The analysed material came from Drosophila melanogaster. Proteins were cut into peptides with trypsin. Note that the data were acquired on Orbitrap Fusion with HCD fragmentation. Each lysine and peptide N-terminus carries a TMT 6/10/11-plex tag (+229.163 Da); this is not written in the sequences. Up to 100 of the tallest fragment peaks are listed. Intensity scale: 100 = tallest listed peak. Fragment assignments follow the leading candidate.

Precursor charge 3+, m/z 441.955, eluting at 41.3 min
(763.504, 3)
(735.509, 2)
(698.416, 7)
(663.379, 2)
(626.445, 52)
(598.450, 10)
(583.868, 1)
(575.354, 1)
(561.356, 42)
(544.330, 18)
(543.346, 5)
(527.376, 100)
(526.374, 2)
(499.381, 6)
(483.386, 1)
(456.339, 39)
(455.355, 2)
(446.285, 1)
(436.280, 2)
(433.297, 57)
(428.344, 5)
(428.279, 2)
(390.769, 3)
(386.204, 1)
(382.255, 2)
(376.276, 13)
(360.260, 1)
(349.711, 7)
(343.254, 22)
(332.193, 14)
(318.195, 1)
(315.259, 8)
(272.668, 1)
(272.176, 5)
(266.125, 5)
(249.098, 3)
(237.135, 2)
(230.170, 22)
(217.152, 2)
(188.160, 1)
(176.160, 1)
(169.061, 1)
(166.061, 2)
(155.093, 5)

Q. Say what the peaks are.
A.
| m/z | ion |
|---|---|
| 527.376 | b3 |
| 433.297 | y2 |
| 626.445 | b4 |
| 561.356 | y3 |
| 456.339 | b2 |
| 343.254 | b1 |
| 230.170 | intact tag |
| 544.330 | y3-NH3 |
| 376.276 | y1 |
| 598.450 | a4 |
| 315.259 | a1 |
| 349.711 | y4 2+ |
| 698.416 | y4 |
| 499.381 | a3 |
| 266.125 | HQ internal |
| 543.346 | y3-H2O |
| 428.344 | a2 |
| 763.504 | b5 |
| 382.255 | b5 2+ |
| 436.280 | prec-NH3 3+ |
| 735.509 | a5 |
| 217.152 | y2 2+ |
| 237.135 | VH internal |
| 272.668 | y3-NH3 2+ |
| 446.285 | b6 2+ |

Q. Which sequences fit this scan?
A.
1) LIAVHQGK [99%]